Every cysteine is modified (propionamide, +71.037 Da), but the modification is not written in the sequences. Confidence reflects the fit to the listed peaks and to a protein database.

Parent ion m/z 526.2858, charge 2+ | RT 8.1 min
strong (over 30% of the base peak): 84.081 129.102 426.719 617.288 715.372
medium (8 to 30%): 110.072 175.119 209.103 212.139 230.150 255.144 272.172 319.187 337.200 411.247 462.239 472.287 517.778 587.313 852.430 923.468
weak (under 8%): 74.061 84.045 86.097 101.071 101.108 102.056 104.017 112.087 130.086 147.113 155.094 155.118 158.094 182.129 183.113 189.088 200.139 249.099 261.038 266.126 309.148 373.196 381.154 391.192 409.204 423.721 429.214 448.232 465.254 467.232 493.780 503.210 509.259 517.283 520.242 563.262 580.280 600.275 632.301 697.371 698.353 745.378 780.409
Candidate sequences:
1) KAHQDSLPR (almost certain, 99%)
Molecular formula: C44H74N16O14
Calculated mass: 1050.5570 Da
Explained intensity: 55%
Protein: Carnitine O-acetyltransferase (CRAT, Q08DN5)
Protein's organism: Bos taurus
Neutral mass: 1050.557 Da
Cleavage: one end was not made by the enzyme
What each peak is:
m/z 84.045: imm Q-NH3
m/z 84.081: imm K-NH3
m/z 86.097: imm L/I
m/z 101.071: imm Q
m/z 101.108: a1
m/z 110.072: imm H
m/z 112.087: imm R-NH3
m/z 158.094: y1-NH3
m/z 175.119: y1
m/z 182.129: b2-H2O
m/z 183.113: b2-NH3
m/z 200.139: b2
m/z 209.103: int AH
m/z 255.144: y2-NH3
m/z 266.126: int HQ
m/z 272.172: y2
m/z 319.187: b3-H2O
m/z 337.200: b3
m/z 381.154: int HQD
m/z 426.719: y7 2+
m/z 448.232: b4-NH3
m/z 462.239: y8 2+
m/z 465.254: b4
m/z 472.287: y4
m/z 517.283: prec-H2O 2+
m/z 563.262: b5-NH3
m/z 580.280: b5
m/z 587.313: y5
m/z 698.353: y6-NH3
m/z 715.372: y6
m/z 852.430: y7
m/z 923.468: y8

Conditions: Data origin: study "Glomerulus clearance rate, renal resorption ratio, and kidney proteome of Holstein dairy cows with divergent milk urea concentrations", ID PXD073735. Organism of origin: Bos taurus. The protease here was trypsin. The measurements were made on Q Exactive HF.